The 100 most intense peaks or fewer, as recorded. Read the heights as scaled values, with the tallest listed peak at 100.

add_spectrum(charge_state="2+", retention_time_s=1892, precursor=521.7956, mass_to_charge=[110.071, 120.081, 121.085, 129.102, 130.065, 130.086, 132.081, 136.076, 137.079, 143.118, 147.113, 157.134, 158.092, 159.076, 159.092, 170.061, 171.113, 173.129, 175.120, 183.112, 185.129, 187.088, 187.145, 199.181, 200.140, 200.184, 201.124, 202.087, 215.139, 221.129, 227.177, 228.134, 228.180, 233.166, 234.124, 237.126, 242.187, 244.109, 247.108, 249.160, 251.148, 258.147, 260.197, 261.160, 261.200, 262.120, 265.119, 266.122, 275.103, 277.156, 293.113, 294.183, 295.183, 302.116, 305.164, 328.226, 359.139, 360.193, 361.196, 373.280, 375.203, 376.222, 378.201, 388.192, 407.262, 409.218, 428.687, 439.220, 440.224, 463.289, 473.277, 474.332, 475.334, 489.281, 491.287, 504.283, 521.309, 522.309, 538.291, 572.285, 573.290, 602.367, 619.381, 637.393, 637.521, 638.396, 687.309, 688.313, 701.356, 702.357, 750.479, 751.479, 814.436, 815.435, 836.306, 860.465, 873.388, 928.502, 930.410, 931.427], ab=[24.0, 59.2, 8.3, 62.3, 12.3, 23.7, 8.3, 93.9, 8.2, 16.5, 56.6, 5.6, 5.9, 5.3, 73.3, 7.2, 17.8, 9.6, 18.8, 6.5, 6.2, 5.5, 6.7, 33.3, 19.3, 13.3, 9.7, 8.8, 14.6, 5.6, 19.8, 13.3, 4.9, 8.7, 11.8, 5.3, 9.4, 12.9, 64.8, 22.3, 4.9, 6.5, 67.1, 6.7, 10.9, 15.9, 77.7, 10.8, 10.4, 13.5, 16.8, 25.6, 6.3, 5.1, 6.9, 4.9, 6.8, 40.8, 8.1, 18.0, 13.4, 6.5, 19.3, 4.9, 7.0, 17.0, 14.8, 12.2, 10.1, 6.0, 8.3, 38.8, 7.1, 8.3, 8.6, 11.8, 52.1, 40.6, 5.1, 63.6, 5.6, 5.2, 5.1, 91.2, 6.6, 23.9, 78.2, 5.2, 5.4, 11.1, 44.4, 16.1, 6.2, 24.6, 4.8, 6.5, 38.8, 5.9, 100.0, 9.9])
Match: EYIYTILK
Confidence: 99%
Elemental formula: C51H79N9O14 | Calculated monoisotopic mass: 1041.5746 Da | Cleavages seen: 6 of 7 | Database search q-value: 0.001 | Measured neutral mass: 1041.577 Da
Assignments:
147.11 y1
260.20 y2
373.28 y3
474.33 y4
637.39 y5
750.48 y6
293.11 b2
129.10 y1-H2O
130.09 y1-NH3
242.19 y2-H2O
619.38 y5-H2O
275.10 b2-H2O
388.19 b3-H2O
265.12 a2
378.20 a3
328.23 int. TIL
491.29 int. IYTI
136.08 imm Y
137.08 imm Y 13C
261.20 y2 13C
266.12 a2 13C
475.33 y4 13C
638.40 y5 13C
751.48 y6 13C
Probably co-isolated: LGWDYSFR (2+), giving b2 171.11, y1 175.12, y3 409.22, y4 572.29, y5 687.31, y6 873.39, y7 930.41

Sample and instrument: The sample was digested using trypsin. Fragmentation was carried out by HCD.